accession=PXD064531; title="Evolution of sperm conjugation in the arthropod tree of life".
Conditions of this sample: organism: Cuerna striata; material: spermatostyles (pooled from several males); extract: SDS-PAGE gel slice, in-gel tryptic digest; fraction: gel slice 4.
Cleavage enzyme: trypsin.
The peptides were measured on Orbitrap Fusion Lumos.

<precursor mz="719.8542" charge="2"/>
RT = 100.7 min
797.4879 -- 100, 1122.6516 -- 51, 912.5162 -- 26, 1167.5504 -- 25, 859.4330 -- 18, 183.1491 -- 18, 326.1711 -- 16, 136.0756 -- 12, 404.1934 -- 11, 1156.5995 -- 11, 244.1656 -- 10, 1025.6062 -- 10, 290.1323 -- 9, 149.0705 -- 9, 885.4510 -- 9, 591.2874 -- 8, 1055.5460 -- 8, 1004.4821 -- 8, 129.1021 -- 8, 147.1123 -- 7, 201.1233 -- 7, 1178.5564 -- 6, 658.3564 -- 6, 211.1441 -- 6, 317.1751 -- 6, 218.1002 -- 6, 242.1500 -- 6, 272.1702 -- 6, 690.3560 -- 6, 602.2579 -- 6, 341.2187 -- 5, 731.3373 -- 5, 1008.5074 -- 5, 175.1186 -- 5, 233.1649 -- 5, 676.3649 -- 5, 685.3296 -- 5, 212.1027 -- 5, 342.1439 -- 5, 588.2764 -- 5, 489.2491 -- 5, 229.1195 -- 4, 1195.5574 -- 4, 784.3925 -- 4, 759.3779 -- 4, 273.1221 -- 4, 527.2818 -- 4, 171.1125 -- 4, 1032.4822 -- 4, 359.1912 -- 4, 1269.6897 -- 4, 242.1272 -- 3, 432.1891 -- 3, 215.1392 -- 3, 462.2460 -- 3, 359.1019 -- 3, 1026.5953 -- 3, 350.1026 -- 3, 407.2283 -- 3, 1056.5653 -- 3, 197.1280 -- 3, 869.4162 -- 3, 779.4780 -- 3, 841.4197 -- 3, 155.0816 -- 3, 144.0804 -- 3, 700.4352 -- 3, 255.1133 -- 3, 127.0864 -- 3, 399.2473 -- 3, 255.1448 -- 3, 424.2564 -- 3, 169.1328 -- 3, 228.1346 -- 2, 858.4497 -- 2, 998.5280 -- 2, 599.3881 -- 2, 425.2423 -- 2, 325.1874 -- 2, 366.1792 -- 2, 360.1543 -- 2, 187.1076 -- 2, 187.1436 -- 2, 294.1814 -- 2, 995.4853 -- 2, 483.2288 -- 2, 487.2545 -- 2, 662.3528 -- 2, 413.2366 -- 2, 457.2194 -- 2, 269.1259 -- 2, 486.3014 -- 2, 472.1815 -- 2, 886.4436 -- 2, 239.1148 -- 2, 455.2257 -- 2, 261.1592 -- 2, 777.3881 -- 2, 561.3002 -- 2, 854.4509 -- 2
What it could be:
  LFGFDPAVYYPK with a sodium ion in place of a proton (+21.982 Da) (unlocalised): 40%
Neutral mass: 1437.694 Da
Labelled peaks: immonium Y (136.0756) | y2 (244.1656) | a9 (1004.4821) | y1-18 (129.1021) | y1 (147.1123) | y10 (1178.5564) | b5 (602.2579) | a2 (233.1649) | b9 (1032.4822) | y3 (407.2283) | b8 (869.4162) | a8 (841.4197) | b2 (261.1592)